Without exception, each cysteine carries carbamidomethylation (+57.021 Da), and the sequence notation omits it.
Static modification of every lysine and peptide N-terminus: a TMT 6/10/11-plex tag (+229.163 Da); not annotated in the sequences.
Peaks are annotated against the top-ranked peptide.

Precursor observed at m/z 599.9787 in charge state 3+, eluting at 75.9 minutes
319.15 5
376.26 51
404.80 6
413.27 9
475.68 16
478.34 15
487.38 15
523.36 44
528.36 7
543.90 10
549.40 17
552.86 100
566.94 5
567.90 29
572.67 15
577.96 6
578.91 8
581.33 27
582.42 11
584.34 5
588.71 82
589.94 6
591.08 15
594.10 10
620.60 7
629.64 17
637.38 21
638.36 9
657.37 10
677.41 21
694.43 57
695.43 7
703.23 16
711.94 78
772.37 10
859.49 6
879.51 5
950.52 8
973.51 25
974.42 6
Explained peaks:
  376.26 y1
  523.36 y2
  637.38 y3
  319.15 y3++
  694.43 y4
  413.27 y5++
  528.36 b3
  657.37 b4
  772.37 b5
  859.49 b6
  973.51 b7
  487.38 b7++
  552.86 b8++
  581.33 b9++
  711.94 b11++
  677.41 y4-NH3
  478.34 b7-H2O++
  543.90 b8-H2O++
  594.10 p-H2O+++
  695.43 y4 isotope
  974.42 b7 isotope
Possible identities: {"GQLEDSNMGNFK": "99%"}
Mods: only the fixed ones
Molecular formula: C71[13C]8H126N18[15N]2O25S
Calculated mass: 1796.9133 Da
Bonds covered: 9 of 11
Protein match: Sorting nexin-16 (SNX16, P57768)
Residues: 42-53
Protein's organism: Homo sapiens

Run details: The biological material was derived from Homo sapiens. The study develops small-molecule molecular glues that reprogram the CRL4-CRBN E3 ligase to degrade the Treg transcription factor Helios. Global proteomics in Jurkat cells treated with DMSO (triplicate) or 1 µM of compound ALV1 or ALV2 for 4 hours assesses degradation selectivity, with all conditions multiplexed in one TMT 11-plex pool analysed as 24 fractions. The sample: run type: fraction series; strain: Jurkat; material: cells; health: T-cell acute lymphoblastic leukemia cell line; time: 4 hours; tmt channels: vehicle (DMSO) x3, ALV1 1 µM, ALV2 1 µM; fraction: 23. Enzymatic digestion was performed using trypsin. Acquired on Orbitrap Fusion Lumos with CID. Expect fragment mass errors of up to 0.5 m/z.